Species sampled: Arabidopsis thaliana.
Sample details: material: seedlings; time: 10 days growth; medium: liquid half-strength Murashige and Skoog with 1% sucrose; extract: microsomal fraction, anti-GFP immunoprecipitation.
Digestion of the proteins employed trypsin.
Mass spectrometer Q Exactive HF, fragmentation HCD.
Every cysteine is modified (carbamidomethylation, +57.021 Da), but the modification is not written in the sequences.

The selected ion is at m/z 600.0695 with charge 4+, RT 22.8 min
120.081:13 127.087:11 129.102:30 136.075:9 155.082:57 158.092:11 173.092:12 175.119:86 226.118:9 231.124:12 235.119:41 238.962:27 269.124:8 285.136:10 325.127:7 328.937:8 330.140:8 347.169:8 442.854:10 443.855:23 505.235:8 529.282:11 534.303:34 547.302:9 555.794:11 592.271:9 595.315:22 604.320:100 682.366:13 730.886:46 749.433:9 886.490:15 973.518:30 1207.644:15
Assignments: 175.119 y1+ +R; 534.303 y4+ +PYV; 749.433 y6+ +SK; 886.490 y7+ +H; 973.518 y8+ +S; 555.794 y9++ +H; 1207.644 y10+ +P; 604.320 y10++; 682.366 y12++ +GV; 730.886 y13++ +P; 158.092 y1-NH3+; 595.315 y10-H2O++; 547.302 b5-H2O+; 173.092 a2+; 127.087 int GP-CO; 155.082 int GP; 226.118 int GPA; 235.119 int PH; 285.136 int HF; 120.081 imm. F; 136.075 imm. Y
Peptide candidates:
  EAVKHFGPAPGVPHSHSKPYVR, 90%
Mods: none; Molecular formula: C110H165N33O28; Calculated monoisotopic mass: 2396.2502 Da; Precursor mass error: -0.5 ppm; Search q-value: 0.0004; Observed mass: 2396.249 Da; Residues whose order the peaks leave open: E1-A9, G11-V12, S17-K18, P19-V21